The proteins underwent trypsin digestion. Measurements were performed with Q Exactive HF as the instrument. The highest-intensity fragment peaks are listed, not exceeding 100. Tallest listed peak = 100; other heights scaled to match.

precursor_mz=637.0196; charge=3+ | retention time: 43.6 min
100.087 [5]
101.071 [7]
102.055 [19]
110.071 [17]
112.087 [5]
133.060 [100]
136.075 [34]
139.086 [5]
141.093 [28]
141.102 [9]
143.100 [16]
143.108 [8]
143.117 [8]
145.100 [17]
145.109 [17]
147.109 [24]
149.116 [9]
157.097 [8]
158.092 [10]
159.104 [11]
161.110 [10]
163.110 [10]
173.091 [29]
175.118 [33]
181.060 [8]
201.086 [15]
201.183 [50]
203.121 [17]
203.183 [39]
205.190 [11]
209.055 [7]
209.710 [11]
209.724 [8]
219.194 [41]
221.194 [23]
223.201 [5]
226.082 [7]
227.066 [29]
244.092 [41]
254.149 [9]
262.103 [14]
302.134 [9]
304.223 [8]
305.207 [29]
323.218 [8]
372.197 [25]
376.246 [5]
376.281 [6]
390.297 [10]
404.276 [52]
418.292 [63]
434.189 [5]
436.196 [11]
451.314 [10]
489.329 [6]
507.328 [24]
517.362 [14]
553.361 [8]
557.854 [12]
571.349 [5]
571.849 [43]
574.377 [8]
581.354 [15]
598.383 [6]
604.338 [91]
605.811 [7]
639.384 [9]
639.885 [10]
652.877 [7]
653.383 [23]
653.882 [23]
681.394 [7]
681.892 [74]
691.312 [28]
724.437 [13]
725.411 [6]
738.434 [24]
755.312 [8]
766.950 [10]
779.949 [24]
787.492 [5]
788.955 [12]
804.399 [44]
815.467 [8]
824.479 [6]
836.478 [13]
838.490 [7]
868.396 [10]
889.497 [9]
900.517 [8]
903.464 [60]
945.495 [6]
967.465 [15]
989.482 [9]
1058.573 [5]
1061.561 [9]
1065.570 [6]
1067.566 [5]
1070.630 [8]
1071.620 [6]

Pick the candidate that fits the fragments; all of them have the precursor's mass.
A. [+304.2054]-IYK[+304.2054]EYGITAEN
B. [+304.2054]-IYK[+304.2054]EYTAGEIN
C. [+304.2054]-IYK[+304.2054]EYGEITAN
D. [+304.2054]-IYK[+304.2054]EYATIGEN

Choice A, [+304.2054]-IYK[+304.2054]EYGITAEN. Matches among the b and y ions: 12 for A, 6 for B, 7 for C and 8 for D.

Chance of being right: 99%
Ion assignments:
* 133.06 = y1
* 681.89 = b6++
* 418.29 = b1
* 571.85 = b4++
* 244.09 = y2-H2O
* 136.08 = imm. Y
* 305.21 = whole tag
* 779.95 = b8-H2O++
* 507.33 = b3++
* 738.43 = b7++
* 653.88 = b5++ isotope
* 653.38 = b5++
* 102.06 = imm. E
* 581.35 = b2
* 262.10 = y2
* 788.96 = b8++
* 390.30 = a1
* 302.13 = internal-TAE
* 553.36 = a2
* 815.47 = b9-H2O++
* 725.41 = internal-YK[+304.2054]E
* 824.48 = b9++
* 434.19 = y4